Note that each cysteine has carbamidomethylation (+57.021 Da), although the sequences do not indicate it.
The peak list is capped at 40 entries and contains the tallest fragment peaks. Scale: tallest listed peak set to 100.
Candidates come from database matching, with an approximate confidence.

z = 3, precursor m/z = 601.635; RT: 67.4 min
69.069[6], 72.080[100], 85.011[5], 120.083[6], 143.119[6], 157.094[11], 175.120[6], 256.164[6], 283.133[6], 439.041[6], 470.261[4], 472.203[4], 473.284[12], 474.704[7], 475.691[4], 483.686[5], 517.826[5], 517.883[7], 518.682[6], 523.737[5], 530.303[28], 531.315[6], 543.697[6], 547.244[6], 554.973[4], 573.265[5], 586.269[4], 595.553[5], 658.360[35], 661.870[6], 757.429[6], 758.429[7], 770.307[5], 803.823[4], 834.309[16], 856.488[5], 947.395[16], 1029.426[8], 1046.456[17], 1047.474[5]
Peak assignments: y1 at 175.120 | y5 at 473.284 | y6 at 530.303 | y8 at 658.360 | y9 at 757.429 | y10 at 856.488 | b6 at 834.309 | b7 at 947.395 | b8 at 1046.456 | b8^2 at 523.737 | b9^2 at 573.265 | b6-CH4SO at 770.307 | internal-VVG at 256.164 | imm(V) at 72.080
Sequences that fit:
- [+43.0058]-M[+15.9949]YEHDVIVVGAGGAGLR (25%)

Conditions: Sample origin: Haloferax mediterranei ATCC 33500. Sample details: strain: R-4 (ATCC 33500); material: membrane fraction (detergent micelles); genotype: wild type; treatment: anaerobic with 50 mM nitrate (denitrifying); time: 6 days anaerobic incubation; medium: 20% salt water with 0.5% yeast extract; extract: Triton X-100 solubilised membrane proteins; method: reversed-phase peptide LC, positive ESI QTOF, Auto MS/MS. Cleaved with trypsin. Spectra were acquired by CID fragmentation.